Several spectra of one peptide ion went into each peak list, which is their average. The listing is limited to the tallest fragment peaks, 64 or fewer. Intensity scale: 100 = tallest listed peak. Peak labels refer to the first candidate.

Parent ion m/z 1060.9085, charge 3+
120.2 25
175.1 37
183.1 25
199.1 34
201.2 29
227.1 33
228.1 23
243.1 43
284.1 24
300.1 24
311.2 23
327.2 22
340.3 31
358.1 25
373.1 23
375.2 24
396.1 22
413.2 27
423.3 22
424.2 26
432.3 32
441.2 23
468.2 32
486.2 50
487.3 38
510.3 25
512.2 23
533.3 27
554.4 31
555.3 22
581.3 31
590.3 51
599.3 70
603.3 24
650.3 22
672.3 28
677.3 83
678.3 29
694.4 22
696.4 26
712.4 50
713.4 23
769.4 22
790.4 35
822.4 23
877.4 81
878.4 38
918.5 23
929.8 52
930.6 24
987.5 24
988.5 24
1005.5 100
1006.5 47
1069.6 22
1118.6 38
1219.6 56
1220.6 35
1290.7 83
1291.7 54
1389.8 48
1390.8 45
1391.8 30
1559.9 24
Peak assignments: 175.1 -> y1 +R; 375.2 -> y3 +SL; 432.3 -> y4 +G; 533.3 -> y5 +T; 590.3 -> y6 +G; 677.3 -> y7 +S; 790.4 -> y8 +L; 877.4 -> y9 +S; 1005.5 -> y10 +Q; 1118.6 -> y11 +L; 1219.6 -> y12 +T; 1290.7 -> y13 +A; 1389.8 -> y14 +V; 1559.9 -> y16 +GL; 373.1 -> b4; 486.2 -> b5 +L; 599.3 -> b6 +L; 712.4 -> b7 +L; 769.4 -> b8 +G; 1069.6 -> b11 +ADN; 358.1 -> y3-NH3; 987.5 -> y10-H2O; 988.5 -> y10-NH3; 468.2 -> b5-H2O; 581.3 -> b6-H2O; 694.4 -> b7-H2O; 822.4 -> b9-H2O; 678.3 -> y7+i; 713.4 -> b7+i; 878.4 -> y9+i; 1006.5 -> y10+i; 1220.6 -> y12+i; 1390.8 -> y14+i
Peptide: ATAELLLGADNPVIN[Deamidated]QGLVATLQSLSGTGSLR
Confidence: weak, 50%
Not ruled out: ATAELLLGADNPVINQ[Deamidated]GLVATLQSLSGTGSLR (weak, 40%); ATAELLLGADN[Deamidated]PVINQGLVATLQSLSGTGSLR (very weak, 10%)
Too few site-determining ions to place the modification firmly.

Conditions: Species sampled: Zea mays. Spectra were acquired by HCD fragmentation. The fragment scans are low resolution (about ±0.5 m/z).